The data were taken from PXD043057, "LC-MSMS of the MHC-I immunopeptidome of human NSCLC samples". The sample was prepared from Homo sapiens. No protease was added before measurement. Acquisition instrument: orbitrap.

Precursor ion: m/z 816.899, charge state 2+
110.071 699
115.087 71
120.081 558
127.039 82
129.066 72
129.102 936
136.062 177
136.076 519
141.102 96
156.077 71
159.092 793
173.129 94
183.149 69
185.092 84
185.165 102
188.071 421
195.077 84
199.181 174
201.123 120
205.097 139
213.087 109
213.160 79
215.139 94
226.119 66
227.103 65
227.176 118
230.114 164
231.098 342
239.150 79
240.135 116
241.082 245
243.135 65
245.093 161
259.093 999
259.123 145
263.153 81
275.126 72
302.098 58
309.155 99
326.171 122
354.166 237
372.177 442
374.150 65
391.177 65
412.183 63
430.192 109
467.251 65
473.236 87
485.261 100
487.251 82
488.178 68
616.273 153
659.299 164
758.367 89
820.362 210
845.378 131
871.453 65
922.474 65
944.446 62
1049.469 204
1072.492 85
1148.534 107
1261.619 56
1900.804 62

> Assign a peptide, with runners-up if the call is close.
EEILVTQKDGEWW
Match probability: 99%

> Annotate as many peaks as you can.
159.092 (immonium W), 205.097 (y1+), 231.098 (a2+), 241.082 (b2-H2O+), 259.093 (b2+), 302.098 (internal DGE), 354.166 (b3-H2O+), 372.177 (b3+), 391.177 (y2+), 430.192 (internal KDGE), 467.251 (b4-H2O+), 473.236 (internal TQKD), 485.261 (b4+), 488.178 (internal DGEW), 820.362 (y6+), 1049.469 (y8+), 1148.534 (y9+), 1261.619 (y10+)

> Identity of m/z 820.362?
The peak at m/z 820.362 belongs to y6+, i.e. the last 6 residues (KDGEWW), charge 1+.

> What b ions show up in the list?
b2, b3 and b4.

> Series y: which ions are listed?
y1, y2, y6, y8, y9 and y10.

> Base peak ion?
Peak m/z 259.093 -> b2+: the first 2 residues (EE), charge 1+.